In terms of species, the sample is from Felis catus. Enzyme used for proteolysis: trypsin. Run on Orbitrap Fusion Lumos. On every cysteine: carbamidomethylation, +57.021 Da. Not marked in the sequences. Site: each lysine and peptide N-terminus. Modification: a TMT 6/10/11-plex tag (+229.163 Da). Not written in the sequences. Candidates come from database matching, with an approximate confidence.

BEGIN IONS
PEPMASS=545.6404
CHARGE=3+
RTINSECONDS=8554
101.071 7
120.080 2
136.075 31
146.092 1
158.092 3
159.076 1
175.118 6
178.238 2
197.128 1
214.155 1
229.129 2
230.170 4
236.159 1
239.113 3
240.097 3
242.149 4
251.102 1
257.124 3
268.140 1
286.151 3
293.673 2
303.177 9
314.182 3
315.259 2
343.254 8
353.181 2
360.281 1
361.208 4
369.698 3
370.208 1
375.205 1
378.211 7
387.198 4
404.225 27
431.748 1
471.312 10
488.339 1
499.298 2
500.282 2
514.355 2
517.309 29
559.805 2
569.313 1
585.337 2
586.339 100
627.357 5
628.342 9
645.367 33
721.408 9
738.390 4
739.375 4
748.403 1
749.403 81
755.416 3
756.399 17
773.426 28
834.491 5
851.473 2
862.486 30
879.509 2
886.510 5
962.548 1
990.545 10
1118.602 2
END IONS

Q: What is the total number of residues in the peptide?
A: Length: 12 residues.

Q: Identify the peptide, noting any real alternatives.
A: IQDYLQQLTGAR
Match probability: 99%

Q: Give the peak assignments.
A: [(586.34, "b3"), (749.40, "b4"), (645.37, "y6"), (136.08, "Imm-Y"), (862.49, "b5"), (517.31, "y5"), (773.43, "y7"), (404.23, "y4"), (756.40, "y7-NH3"), (990.55, "b6"), (471.31, "b2"), (303.18, "y3"), (628.34, "y6-NH3"), (721.41, "a4"), (343.25, "b1"), (101.07, "Imm-Q"), (378.21, "y7-H2O²⁺"), (175.12, "y1"), (627.36, "y6-H2O"), (886.51, "y8"), (834.49, "a5"), (387.20, "y4-NH3"), (242.15, "internal LQ"), (230.17, "intact tag"), (286.15, "y3-NH3"), (755.42, "y7-H2O"), (158.09, "y1-NH3"), (314.18, "y6-H2O²⁺"), (257.12, "internal QQ"), (315.26, "a1"), (1118.60, "b7"), (499.30, "y5-H2O"), (229.13, "y2-NH3"), (500.28, "y5-NH3"), (569.31, "b3-NH3"), (159.08, "internal TG"), (962.55, "a6"), (214.16, "internal LQ-CO"), (370.21, "internal LQQ")]

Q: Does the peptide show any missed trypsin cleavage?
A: Missed cleavages: none.